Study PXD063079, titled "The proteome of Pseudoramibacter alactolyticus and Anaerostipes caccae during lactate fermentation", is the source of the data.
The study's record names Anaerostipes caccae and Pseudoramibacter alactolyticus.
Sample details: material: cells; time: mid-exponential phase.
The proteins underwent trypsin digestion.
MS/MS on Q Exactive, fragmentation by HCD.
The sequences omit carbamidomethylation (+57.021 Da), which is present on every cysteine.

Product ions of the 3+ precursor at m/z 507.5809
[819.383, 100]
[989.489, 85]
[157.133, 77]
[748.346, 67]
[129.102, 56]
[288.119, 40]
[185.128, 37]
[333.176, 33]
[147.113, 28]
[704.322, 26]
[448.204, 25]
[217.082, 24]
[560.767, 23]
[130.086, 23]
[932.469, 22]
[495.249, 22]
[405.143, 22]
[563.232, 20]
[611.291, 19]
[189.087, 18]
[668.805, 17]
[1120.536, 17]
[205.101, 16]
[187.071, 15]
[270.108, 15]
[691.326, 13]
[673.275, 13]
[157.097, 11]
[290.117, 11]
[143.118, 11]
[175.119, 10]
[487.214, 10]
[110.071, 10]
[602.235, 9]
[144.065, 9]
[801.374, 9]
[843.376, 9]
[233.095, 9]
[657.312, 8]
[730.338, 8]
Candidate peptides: {"IADTMGLAGKDDGEK": "99%"}
Chemical formula: C62H105N17O25S
Protein match: Alcohol dehydrogenase, iron-dependent (HMP0721_2053, E6MJ68)
Protein positions: 314-328
Taxon: Pseudoramibacter alactolyticus
Neutral mass: 1519.721 Da
Order not shown by the fragments: G13-E14
Assigned peaks:
y8: 819.383
y10: 989.489
a2: 157.133
y7: 748.346
y1-H2O: 129.102
internal-ADT: 288.119
b2: 185.128
y3: 333.176
y1: 147.113
y14^2: 704.322
y4: 448.204
internal-DT: 217.082
y11^2: 560.767
y1-NH3: 130.086
y9: 932.469
y10^2: 495.249
internal-DTMG: 405.143
y5: 563.232
y12^2: 611.291
internal-DT-CO: 189.087
y13^2: 668.805
y11: 1120.536
internal-TM-CO: 205.101
internal-AD: 187.071
internal-ADT-H2O: 270.108
y6: 691.326
internal-TMG: 290.117
y8-H2O: 801.374
internal-TM: 233.095
y7-H2O: 730.338